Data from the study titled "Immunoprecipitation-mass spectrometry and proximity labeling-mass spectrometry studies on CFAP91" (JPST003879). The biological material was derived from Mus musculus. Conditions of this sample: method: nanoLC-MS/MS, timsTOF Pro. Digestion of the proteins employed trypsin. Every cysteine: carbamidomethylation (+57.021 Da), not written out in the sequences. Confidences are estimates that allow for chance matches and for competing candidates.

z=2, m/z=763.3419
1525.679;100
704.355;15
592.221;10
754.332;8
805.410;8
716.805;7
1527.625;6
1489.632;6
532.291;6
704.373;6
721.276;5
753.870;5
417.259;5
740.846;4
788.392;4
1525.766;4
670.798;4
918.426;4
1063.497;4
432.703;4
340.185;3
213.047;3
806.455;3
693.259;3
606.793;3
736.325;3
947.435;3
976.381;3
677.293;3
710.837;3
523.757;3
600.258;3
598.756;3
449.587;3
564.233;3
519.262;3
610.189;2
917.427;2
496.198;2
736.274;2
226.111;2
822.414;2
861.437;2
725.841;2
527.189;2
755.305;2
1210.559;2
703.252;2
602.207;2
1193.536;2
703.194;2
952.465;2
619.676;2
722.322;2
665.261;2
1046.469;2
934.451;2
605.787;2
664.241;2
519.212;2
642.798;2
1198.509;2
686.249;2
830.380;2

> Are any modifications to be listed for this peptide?
No modification to report.

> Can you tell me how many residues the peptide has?
It has 13 residues.

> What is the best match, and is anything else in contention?
GEEFEETTADNRK 99%

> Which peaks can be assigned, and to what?
| m/z | ion |
|---|---|
| 417.259 | y3 |
| 532.291 | y4 |
| 564.233 | a5 |
| 592.221 | b5 |
| 605.787 | y10 2+ |
| 703.252 | b6-H2O |
| 704.373 | y6 |
| 721.276 | b6 |
| 754.332 | precursor-H2O 2+ |
| 788.392 | y7-NH3 |
| 805.410 | y7 |
| 917.427 | y8-NH3 |
| 934.451 | y8 |
| 976.381 | b9-H2O |
| 1046.469 | y9-NH3 |
| 1063.497 | y9 |
| 1193.536 | y10-NH3 |
| 1210.559 | y10 |
| 1525.679 | precursor |